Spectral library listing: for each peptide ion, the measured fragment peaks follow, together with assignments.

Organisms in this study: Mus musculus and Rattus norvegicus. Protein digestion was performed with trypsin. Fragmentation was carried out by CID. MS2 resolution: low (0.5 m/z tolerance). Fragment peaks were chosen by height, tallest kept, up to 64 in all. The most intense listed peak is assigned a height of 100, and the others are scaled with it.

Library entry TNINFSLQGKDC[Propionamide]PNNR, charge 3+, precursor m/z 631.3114
186.09 5
214.03 5
215.99 9 b2
285.03 3
329.16 4 b3
400.09 4
426.28 4
459.35 3
487.87 14 y8^2+
500.22 9 y4
518.33 2
528.41 2
536.31 12
537.37 3
542.93 10 y9-18^2+
545.07 3
546.17 3
551.68 3
554.07 3
559.69 5
563.12 4
573.30 5 b5-17
574.40 3
579.21 4
582.15 3
587.27 4
589.12 2
590.37 6 b5
591.47 3 b5 iso1
592.44 2
597.23 2
601.33 2
604.93 4
608.32 3 y10^2+
643.45 3
651.97 41 y11^2+
674.30 8 y5
697.19 2
699.34 12
700.37 2
709.31 3
716.67 4
725.52 43 y12^2+
726.41 6
773.30 2
774.11 7
776.48 2
782.55 100 y13^2+
783.38 6
788.19 3
789.38 5 y6
816.36 3
830.27 6
831.03 3
839.12 83 y14^2+
840.06 8
862.37 7
863.47 3
896.24 4
901.63 9
977.43 13
978.38 4
1048.43 41
1049.46 13
How sure: 90%